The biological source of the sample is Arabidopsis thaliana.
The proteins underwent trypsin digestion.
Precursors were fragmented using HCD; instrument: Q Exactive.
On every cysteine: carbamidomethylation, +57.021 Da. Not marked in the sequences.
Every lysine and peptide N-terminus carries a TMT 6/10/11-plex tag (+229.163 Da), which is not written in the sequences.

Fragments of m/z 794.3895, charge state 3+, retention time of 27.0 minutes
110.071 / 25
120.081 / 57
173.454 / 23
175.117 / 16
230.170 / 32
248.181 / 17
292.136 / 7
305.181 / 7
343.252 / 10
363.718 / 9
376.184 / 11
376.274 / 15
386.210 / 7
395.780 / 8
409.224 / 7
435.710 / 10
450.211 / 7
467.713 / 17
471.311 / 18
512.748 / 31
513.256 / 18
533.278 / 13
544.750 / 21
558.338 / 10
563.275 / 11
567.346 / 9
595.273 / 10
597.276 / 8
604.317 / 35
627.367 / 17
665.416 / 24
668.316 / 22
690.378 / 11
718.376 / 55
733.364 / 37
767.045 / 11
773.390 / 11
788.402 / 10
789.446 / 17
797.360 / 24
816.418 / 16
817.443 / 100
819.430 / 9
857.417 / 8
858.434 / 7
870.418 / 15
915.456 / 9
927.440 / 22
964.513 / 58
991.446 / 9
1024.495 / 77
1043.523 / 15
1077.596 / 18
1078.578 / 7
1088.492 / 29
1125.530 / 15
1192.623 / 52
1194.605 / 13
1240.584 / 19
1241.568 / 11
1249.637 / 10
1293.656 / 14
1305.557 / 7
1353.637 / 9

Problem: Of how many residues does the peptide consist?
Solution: It has 19 residues.

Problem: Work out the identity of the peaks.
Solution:
* 175.117 = y1 +R
* 450.211 = y4 +GAM[+15.9949]
* 597.276 = y5 +F
* 668.316 = y6 +A
* 797.360 = y7 +E
* 467.713 = y8(2+) +H
* 991.446 = y9 +G
* 1088.492 = y10 +P
* 544.750 = y10(2+)
* 595.273 = y11(2+) +T
* 343.252 = b1 +L
* 471.311 = b2 +Q
* 558.338 = b3 +S
* 718.376 = b4 +C
* 817.443 = b5 +V
* 964.513 = b6 +F
* 1077.596 = b7 +L
* 1192.623 = b8 +D
* 1293.656 = b9 +T
* 857.417 = b13(2+)
* 533.278 = y5-CH4SO
* 604.317 = y6-CH4SO
* 733.364 = y7-CH4SO
* 870.418 = y8-CH4SO
* 435.710 = y8-CH4SO(2+)
* 927.440 = y9-CH4SO
* 1024.495 = y10-CH4SO
* 512.748 = y10-CH4SO(2+)
* 563.275 = y11-CH4SO(2+)
* 690.378 = a4
* 789.446 = a5
* 376.184 = internal FLD
* 110.071 = Imm-H
* 120.081 = Imm-F
* 230.170 = cleaved tag

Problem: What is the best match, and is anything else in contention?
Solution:
* LQSCVFLDTPGHEAFGAM[+15.9949]R | 0.99

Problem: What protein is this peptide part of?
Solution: Translation initiation factor IF-2, chloroplastic (At1g17220, Q9SHI1), residues 551 to 569 (shared; other genes: 1).

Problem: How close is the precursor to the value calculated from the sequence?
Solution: The error is -1.7 ppm relative to the theoretical m/z of 794.3908.